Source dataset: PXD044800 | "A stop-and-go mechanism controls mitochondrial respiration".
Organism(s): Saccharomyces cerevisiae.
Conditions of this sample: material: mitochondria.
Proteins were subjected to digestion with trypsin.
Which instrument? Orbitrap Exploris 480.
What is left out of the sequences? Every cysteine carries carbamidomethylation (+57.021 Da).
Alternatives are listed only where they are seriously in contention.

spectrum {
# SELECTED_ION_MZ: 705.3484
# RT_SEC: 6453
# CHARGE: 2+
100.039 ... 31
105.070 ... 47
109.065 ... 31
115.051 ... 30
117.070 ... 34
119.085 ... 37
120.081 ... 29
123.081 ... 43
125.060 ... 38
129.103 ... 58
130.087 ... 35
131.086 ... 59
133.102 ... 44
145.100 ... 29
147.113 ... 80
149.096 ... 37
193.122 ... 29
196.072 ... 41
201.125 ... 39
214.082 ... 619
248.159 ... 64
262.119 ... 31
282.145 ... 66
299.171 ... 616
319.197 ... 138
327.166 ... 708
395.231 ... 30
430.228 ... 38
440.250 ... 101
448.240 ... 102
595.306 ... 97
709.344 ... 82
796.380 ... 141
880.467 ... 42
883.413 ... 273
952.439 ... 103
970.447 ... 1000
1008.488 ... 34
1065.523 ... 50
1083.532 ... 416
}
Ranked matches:
1) (fo)-ANLLSSSNFEATK	probable
PTMs: formylation on the N-terminus | Calculated mass: 1408.6834 Da | Precursor error: -0.8 ppm | Share of listed intensity explained: 89% | Bonds covered: 12 of 12 | Observed mass: 1408.682 Da | Residues the ladder does not order: none
Annotation:
100.039 b1+
120.081 Imm-F
129.103 y1-H2O+
130.087 y1-NH3+
147.113 y1+
196.072 b2-H2O+
201.125 int(LS)
214.082 b2+
248.159 y2+
262.119 int(NF)
299.171 a3+
319.197 y3+
327.166 b3+
430.228 y4-H2O+
440.250 b4+
448.240 y4+
595.306 y5+
709.344 y6+
796.380 y7+
883.413 y8+
952.439 y9-H2O+
970.447 y9+
1065.523 y10-H2O+
1083.532 y10+